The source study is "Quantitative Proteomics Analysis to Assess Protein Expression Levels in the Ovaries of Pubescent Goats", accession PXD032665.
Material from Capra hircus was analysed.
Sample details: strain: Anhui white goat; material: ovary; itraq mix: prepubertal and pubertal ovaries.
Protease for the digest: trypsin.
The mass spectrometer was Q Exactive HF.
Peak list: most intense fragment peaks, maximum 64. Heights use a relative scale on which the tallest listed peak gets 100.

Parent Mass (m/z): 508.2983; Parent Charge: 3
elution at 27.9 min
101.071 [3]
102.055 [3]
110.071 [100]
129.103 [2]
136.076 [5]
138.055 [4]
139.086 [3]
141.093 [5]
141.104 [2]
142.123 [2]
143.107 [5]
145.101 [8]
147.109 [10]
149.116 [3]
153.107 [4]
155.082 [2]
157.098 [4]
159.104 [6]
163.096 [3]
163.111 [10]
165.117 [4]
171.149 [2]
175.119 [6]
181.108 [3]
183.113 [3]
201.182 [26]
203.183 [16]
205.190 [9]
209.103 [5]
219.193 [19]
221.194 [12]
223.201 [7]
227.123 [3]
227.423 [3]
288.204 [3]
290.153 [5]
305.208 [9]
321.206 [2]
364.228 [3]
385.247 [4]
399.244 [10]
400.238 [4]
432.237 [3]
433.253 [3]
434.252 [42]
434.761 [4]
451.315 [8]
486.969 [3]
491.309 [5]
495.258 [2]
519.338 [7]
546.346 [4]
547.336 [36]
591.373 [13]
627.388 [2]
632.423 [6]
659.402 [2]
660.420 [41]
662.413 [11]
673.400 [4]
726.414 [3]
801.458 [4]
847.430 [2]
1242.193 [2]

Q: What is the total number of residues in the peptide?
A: 8 residues in total.

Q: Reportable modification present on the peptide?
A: Yes. To report: an iTRAQ 8-plex tag on the N-terminus, oxidation on M6 and an iTRAQ 8-plex tag on K8.

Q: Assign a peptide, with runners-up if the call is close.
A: {"[+304.2054]-EILHAM[+15.9949]GK[+304.2054]": "confident"}

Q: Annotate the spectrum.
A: 102.055 -> imm E, 110.071 -> imm H, 181.108 -> int HA-CO, 209.103 -> int HA, 399.244 -> b4++, 400.238 -> y5-CH4SO++, 432.237 -> y5++, 434.252 -> b1, 434.761 -> b5++, 451.315 -> y1, 491.309 -> y2-NH3, 519.338 -> a2, 547.336 -> b2, 591.373 -> y3-CH4SO, 632.423 -> a3, 660.420 -> b3, 662.413 -> y4-CH4SO, 726.414 -> y4

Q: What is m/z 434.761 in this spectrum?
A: The peak at m/z 434.761 is assigned to b5++, which represents the first 5 residues (EILHA), charge 2+.

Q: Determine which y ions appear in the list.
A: y1, y4 and y5.

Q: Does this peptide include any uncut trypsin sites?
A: No.

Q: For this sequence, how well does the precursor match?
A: theoretical_mz=508.3006; error=-4.5 ppm.